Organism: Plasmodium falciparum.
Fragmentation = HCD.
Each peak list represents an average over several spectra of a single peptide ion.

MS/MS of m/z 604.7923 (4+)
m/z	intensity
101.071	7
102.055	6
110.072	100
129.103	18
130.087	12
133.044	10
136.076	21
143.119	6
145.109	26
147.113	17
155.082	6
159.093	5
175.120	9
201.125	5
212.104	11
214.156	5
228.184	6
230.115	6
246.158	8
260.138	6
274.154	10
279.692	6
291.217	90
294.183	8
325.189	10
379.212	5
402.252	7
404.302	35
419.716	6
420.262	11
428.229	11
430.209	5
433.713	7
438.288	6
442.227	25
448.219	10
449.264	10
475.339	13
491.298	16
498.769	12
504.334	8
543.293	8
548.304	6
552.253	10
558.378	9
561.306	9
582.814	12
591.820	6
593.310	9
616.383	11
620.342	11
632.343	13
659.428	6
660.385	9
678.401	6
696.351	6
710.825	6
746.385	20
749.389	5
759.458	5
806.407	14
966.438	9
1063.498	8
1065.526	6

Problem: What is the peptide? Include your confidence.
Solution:
1) [iTRAQ4plex]-DTSIANHLVSMHC[Carbamidomethyl]GEEAEK[iTRAQ4plex]	99%

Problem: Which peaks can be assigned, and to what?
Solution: {"110.072": "imm(H)", "291.217": "y1", "145.109": "whole tag", "442.227": "b7 2+", "746.385": "b6", "491.298": "y3", "806.407": "y6", "632.343": "b5", "582.814": "b10-H2O 2+", "498.769": "b8 2+", "420.262": "y2", "620.342": "y4", "133.044": "imm(C(cam))", "552.253": "y8 2+", "448.219": "b3", "561.306": "b4", "966.438": "y7", "543.293": "b4-H2O", "433.713": "b7-NH3 2+", "402.252": "y2-H2O", "591.820": "b10 2+", "102.055": "imm(E)", "260.138": "b1", "710.825": "y11 2+", "548.304": "b9 2+", "430.209": "b3-H2O", "201.125": "internal-SI", "749.389": "y5"}

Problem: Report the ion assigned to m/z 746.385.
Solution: The ion at m/z 746.385 is b6, corresponding to the first 6 residues (DTSIAN), charge 1+.

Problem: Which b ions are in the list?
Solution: b1, b3, b4, b5, b6, b7, b8, b9 and b10.

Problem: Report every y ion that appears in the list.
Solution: y1, y2, y3, y4, y5, y6, y7, y8 and y11.